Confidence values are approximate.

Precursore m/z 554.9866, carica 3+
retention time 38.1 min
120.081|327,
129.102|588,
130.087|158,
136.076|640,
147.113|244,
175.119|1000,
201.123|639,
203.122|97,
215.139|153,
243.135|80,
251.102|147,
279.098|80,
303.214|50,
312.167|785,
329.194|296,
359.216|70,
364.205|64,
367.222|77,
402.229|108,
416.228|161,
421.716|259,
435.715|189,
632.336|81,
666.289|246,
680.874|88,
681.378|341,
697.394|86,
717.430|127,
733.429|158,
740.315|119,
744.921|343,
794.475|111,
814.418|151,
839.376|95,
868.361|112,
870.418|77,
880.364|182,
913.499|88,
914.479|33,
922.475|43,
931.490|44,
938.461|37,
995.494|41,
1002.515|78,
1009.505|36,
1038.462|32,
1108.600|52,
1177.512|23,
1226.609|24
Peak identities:
| m/z | ion |
|---|---|
| 175.12 | y1 |
| 303.21 | y2 |
| 367.22 | y6++ |
| 416.23 | b6++ |
| 680.87 | b11++ |
| 744.92 | b12++ |
| 814.42 | b6-NH3 |
| 120.08 | immonium F |
| 136.08 | immonium Y |
First choice: LRREFEVYGPIKR
Est. probability: 0.99
Other possibilities: none in contention
Elemental formula: C76H123N23O19; Error: +0.8 ppm; Bond coverage: 4 of 12; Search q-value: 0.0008; Organism: Mus musculus; Precursor neutral mass: 1661.938 Da; Residues whose order the peaks leave open: L1-E6, Y8-I11

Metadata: Sample organism: Mus musculus. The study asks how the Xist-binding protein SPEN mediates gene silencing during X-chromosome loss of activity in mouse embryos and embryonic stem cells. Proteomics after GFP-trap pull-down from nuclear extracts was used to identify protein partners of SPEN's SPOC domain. Sample details: material: nuclear extract; extract: GFP-trap immunoprecipitate. Proteolysis was carried out with trypsin. Spectra were acquired by HCD fragmentation; the instrument was Q Exactive HF-X.